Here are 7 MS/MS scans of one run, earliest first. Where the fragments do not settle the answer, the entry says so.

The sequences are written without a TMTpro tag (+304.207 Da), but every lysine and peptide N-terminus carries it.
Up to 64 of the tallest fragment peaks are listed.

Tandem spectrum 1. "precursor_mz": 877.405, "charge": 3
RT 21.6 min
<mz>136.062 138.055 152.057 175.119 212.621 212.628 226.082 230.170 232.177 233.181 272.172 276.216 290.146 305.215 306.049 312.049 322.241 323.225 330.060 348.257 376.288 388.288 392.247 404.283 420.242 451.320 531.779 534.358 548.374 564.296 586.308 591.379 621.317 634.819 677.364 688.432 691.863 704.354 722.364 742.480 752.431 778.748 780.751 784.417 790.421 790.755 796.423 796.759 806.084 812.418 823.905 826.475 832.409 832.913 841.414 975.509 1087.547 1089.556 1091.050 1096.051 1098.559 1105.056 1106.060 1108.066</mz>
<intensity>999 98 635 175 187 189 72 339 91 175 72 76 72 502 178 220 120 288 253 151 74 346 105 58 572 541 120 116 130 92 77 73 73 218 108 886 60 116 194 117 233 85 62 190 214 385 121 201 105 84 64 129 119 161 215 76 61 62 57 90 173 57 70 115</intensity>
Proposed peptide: DGSGTPSRHS(ph)LSGSS(ph)PGM(ox)K selected as M+1 [0.30] or DGSGTPSRHS(ph)LS(ph)GSSPGM(ox)K selected as M+1 [0.20] or DGSGTPSRHS(ph)LSGS(ph)SPGM(ox)K selected as M+1 [0.15]
Annotated peaks for the first candidate:
m/z 305.215: whole tag
m/z 392.247: a1
m/z 420.242: b1
m/z 451.320: y1
m/z 531.779: b8^2
m/z 534.358: y2-CH4SO
m/z 564.296: b3
m/z 591.379: y3-CH4SO
m/z 621.317: b4
m/z 634.819: b10-H3PO4^2
m/z 688.432: y4-CH4SO
m/z 704.354: b5-H2O
m/z 722.364: b5
m/z 752.431: y4

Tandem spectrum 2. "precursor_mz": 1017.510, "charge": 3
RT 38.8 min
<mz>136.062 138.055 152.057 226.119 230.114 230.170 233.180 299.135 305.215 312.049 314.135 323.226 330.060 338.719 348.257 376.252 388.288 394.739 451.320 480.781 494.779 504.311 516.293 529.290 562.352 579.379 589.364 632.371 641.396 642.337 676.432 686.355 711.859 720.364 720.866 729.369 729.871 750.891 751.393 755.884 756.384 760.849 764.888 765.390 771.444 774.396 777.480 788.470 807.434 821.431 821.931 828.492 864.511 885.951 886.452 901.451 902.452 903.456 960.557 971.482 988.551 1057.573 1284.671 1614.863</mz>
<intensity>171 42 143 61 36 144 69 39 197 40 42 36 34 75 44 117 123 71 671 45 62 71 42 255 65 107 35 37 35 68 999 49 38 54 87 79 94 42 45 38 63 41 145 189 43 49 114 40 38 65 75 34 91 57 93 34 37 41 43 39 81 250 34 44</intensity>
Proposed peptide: AQQRAES(ph)PETSAVESTQSTPQK selected as M+2 [0.99]
Annotated peaks:
m/z 226.119: int(PQ)
m/z 230.114: int(TQ)
m/z 305.215: whole tag
m/z 338.719: y3^2
m/z 348.257: a1
m/z 376.252: b1
m/z 394.739: b4^2
m/z 451.320: y1
m/z 494.779: b6^2
m/z 504.311: b2
m/z 529.290: b7-H3PO4^2
m/z 562.352: y2-NH3
m/z 579.379: y2
m/z 632.371: b3
m/z 642.337: b9-H3PO4^2
m/z 676.432: y3
m/z 771.444: b4-NH3
m/z 777.480: y4
m/z 788.470: b4
m/z 821.431: b13-H3PO4^2
m/z 821.931: b13-H3PO4^2+i
m/z 864.511: y5
m/z 885.951: b14-H3PO4^2
m/z 886.452: b14-H3PO4^2+i
m/z 960.557: a6
m/z 988.551: b6
m/z 1057.573: b7-H3PO4

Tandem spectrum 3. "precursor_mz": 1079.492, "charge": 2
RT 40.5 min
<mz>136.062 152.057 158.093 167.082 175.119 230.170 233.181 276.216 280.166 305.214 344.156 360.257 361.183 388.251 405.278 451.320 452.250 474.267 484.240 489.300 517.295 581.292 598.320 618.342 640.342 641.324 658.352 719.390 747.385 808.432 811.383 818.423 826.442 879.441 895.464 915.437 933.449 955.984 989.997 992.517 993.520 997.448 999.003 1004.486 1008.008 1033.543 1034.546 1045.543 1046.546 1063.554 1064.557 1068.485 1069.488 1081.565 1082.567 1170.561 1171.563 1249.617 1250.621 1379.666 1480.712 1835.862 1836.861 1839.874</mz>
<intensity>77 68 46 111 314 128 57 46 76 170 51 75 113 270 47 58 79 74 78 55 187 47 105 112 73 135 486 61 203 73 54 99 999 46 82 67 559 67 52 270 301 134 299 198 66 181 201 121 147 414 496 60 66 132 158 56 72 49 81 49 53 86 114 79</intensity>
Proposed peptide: MEAEVDSPS(ph)PAPSLGER selected as M+2 [0.60]
Annotated peaks:
m/z 158.093: y1-NH3
m/z 175.119: y1
m/z 305.214: whole tag
m/z 344.156: y3-NH3
m/z 361.183: y3
m/z 474.267: y4
m/z 484.240: int(PSLGE)
m/z 640.342: y6-H2O
m/z 641.324: y6-NH3
m/z 658.352: y6
m/z 808.432: y8-H2O
m/z 826.442: y8
m/z 895.464: y9-H3PO4
m/z 992.517: y10-H3PO4
m/z 993.520: y10-H3PO4+i
m/z 1069.488: precursor-H2O^2

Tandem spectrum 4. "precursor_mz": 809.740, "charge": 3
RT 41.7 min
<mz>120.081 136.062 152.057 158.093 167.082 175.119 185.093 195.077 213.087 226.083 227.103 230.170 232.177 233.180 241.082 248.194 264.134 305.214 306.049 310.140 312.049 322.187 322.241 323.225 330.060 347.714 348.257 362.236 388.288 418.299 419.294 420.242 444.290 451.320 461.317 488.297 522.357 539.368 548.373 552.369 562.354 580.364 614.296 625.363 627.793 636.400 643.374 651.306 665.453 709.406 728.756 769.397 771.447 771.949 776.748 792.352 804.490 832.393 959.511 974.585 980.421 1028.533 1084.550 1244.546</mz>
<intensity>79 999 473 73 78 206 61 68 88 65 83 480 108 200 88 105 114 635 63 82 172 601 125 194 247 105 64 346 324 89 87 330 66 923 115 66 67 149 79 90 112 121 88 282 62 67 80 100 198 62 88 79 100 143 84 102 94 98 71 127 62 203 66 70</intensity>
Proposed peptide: DHS(ph)NNDREVPPDITK selected as M+2 [0.80]
Annotated peaks:
m/z 305.214: whole tag
m/z 420.242: b1
m/z 451.320: y1
m/z 552.369: y2
m/z 627.793: b8-H3PO4^2
m/z 665.453: y3
m/z 974.585: y6

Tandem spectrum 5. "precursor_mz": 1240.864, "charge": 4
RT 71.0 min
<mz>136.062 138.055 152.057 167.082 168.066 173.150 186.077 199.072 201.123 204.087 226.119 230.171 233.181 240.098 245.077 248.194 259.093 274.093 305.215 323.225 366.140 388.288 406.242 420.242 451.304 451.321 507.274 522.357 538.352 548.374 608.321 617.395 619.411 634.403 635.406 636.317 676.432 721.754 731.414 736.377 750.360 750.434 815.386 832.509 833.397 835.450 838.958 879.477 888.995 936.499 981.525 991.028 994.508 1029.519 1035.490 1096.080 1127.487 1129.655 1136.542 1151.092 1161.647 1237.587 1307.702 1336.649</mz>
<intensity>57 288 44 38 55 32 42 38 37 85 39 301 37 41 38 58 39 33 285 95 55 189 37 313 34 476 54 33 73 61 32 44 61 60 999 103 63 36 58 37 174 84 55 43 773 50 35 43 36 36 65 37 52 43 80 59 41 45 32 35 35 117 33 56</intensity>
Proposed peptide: DSENT(ph)PVKGGTVADLDEQDEEAVTTGGKEDEDPSK selected as M+1 [0.99]
Annotated peaks:
m/z 201.123: int(TV)
m/z 245.077: int(DE)
m/z 259.093: int(EE)
m/z 305.215: whole tag
m/z 420.242: b1
m/z 451.321: y1
m/z 507.274: b2
m/z 538.352: y2
m/z 608.321: a3
m/z 617.395: y3-H2O
m/z 635.406: y3
m/z 636.317: b3
m/z 731.414: b8-H3PO4^2
m/z 750.360: b4
m/z 750.434: y4
m/z 833.397: b5-H3PO4
m/z 835.450: y10^2
m/z 838.958: b11-H3PO4^2
m/z 879.477: y5
m/z 936.499: y12^2
m/z 981.525: b14-H3PO4^2
m/z 994.508: y6
m/z 1029.519: b7-H3PO4
m/z 1127.487: b7
m/z 1336.649: y19^2

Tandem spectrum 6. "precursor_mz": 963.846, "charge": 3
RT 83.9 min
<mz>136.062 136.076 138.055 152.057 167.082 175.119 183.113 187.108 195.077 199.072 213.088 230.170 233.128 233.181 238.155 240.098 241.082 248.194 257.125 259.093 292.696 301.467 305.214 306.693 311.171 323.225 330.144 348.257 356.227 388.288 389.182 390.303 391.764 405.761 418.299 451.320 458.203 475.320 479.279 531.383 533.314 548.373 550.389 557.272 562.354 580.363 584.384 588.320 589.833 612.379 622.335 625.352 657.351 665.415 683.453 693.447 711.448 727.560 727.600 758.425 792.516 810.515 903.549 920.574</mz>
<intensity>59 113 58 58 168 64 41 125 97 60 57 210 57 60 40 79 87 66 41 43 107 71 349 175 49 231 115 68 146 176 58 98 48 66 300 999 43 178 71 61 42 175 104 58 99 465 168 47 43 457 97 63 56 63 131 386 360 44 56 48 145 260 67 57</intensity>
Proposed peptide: LGHVVM(ox)GNNAVS(ph)PYQQVIEK selected as M+2 [0.85] or LGHVVM(ox)GNNAVSPY(ph)QQVIEK selected as M+2 [0.10]
Annotated peaks for the first candidate:
m/z 136.076: Y immonium
m/z 257.125: int(QQ)
m/z 305.214: whole tag
m/z 306.693: b3^2
m/z 356.227: b4^2
m/z 389.182: int(PYQ)
m/z 390.303: a1
m/z 405.761: b5^2
m/z 418.299: b1
m/z 451.320: y1
m/z 475.320: b2
m/z 479.279: b6^2
m/z 562.354: y2-H2O
m/z 580.363: y2
m/z 584.384: a3
m/z 612.379: b3
m/z 657.351: b10^2
m/z 683.453: a4
m/z 693.447: y3
m/z 711.448: b4
m/z 792.516: y4
m/z 810.515: b5
m/z 903.549: y5-NH3
m/z 920.574: y5

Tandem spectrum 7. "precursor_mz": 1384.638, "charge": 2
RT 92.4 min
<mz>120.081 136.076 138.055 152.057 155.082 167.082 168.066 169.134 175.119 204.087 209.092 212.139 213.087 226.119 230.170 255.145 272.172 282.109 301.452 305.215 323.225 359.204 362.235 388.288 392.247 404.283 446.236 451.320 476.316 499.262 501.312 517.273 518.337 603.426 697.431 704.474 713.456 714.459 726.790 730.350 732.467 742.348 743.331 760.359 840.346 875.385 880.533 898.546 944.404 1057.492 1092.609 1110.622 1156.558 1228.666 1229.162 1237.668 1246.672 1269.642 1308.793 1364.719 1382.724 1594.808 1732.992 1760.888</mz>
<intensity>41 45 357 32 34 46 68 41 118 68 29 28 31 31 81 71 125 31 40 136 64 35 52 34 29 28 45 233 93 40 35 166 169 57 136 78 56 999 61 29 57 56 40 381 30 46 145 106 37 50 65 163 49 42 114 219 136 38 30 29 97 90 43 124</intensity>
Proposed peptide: GRLT(ph)PS(ph)PDIIVLS(ph)DNEASSPR [0.60]
Annotated peaks:
m/z 175.119: y1
m/z 213.087: int(PD)
m/z 255.145: y2-NH3
m/z 272.172: y2
m/z 305.215: whole tag
m/z 359.204: y3
m/z 362.235: b1
m/z 446.236: y4
m/z 499.262: y5-H2O
m/z 501.312: b2-NH3
m/z 517.273: y5
m/z 518.337: b2
m/z 603.426: a3
m/z 714.459: b4-H3PO4
m/z 742.348: y7-H2O
m/z 743.331: y7-NH3
m/z 760.359: y7
m/z 875.385: y8
m/z 944.404: y9-H3PO4
m/z 1057.492: y10-H3PO4
m/z 1156.558: y11-H3PO4
m/z 1269.642: y12-H3PO4
m/z 1382.724: y13-H3PO4
m/z 1594.808: y15-H3PO4

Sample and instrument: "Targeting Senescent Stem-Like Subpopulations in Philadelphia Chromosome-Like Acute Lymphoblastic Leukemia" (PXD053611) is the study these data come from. The biological source of the sample is Mus musculus. Sample conditions: run type: fraction series; material: leukemia cells from xenograft; health: CRLF2-rearranged Ph-like B-cell acute lymphoblastic leukemia; treatment: ruxolitinib in vivo; extract: TiO2 phosphopeptide enrichment; mixed channels: ruxolitinib 0, 3, 7, 28, 56 days in two xenograft models; fraction: 9. Proteolysis: trypsin. MS2 spectra: HCD, acquired on Q Exactive HF.